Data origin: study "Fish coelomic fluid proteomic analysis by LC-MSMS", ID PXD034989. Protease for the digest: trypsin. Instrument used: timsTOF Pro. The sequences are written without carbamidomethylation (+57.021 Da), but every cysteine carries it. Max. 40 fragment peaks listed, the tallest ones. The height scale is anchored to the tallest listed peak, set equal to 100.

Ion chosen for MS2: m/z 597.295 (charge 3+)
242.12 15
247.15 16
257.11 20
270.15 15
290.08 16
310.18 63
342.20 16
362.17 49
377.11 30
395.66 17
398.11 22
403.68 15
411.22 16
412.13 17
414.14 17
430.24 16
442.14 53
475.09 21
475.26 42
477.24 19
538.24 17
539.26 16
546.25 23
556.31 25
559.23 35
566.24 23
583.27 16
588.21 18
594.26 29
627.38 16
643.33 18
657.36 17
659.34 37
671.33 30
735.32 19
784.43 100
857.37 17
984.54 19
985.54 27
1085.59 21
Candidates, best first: {"VCESTQTSIIDFVYK": "90%"}
Chemical formula: C79H124N18O27S
Calculated mass: 1788.8604 Da
Matched intensity: 35%
Bonds covered: 6 of 14
Measured neutral mass: 1788.863 Da
Residues the ladder does not order: V1-Q6, S8-I9, F12-V13, Y14-K15
Fragment ions:
ion	m/z
y4-NH3^2	270.15
y2	310.18
internal DFV	362.17
internal CES	377.11
y4	556.31
y5	671.33
y6	784.43
y8	984.54
y9	1085.59